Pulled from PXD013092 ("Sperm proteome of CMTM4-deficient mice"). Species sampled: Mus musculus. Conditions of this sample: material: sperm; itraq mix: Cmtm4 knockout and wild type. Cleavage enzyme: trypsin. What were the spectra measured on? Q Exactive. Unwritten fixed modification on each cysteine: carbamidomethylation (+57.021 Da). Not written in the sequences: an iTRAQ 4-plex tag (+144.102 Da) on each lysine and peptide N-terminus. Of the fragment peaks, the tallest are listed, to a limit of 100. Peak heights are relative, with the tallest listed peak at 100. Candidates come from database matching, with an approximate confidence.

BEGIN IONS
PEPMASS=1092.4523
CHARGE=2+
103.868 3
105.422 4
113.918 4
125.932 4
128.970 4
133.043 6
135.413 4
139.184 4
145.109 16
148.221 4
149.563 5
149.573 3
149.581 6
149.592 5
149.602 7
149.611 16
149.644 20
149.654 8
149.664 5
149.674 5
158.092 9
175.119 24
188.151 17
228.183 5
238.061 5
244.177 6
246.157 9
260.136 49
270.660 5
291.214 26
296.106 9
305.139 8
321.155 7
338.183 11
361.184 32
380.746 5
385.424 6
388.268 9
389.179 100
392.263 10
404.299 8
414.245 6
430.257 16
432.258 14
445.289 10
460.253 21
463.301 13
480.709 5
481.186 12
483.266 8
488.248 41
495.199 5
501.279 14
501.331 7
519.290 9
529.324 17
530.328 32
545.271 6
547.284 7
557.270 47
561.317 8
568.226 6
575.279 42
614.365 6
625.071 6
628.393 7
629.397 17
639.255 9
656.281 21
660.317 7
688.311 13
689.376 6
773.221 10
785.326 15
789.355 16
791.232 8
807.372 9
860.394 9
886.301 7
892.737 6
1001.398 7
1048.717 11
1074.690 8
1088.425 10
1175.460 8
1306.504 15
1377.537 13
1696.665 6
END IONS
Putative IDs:
  DEVSMTAMSSSEEASCYR, probability 0.99
PTMs: only the fixed ones | Molecular formula: C83[13C]3H138N23[15N]O36S3 | Theoretical neutral mass: 2182.8939 Da | Precursor error: -1.7 ppm | Intensity explained: 53% | Bond coverage: 13 of 17 | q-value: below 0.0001 | From protein: Small integral membrane protein 1 (Smim1, P0C8K7) | Location: 19-36 | Organism: Mus musculus | Observed mass: 2182.890 Da
Peak assignments:
- 133.043: Imm-C(cam)
- 145.109: cleaved tag
- 158.092: y1-NH3
- 175.119: y1
- 260.136: b1
- 321.155: y2-NH3
- 338.183: y2
- 361.184: a2
- 389.179: b2
- 460.253: a3
- 481.186: y3-NH3
- 488.248: b3
- 547.284: a4
- 557.270: b4-H2O
- 575.279: b4
- 639.255: y5-NH3
- 656.281: y5
- 688.311: b5-H2O
- 785.326: y6
- 789.355: b6-H2O
- 807.372: b6
- 860.394: b7-H2O
- 1001.398: y8
- 1088.425: y9
- 1175.460: y10
- 1306.504: y11
- 1377.537: y12
- 1696.665: y15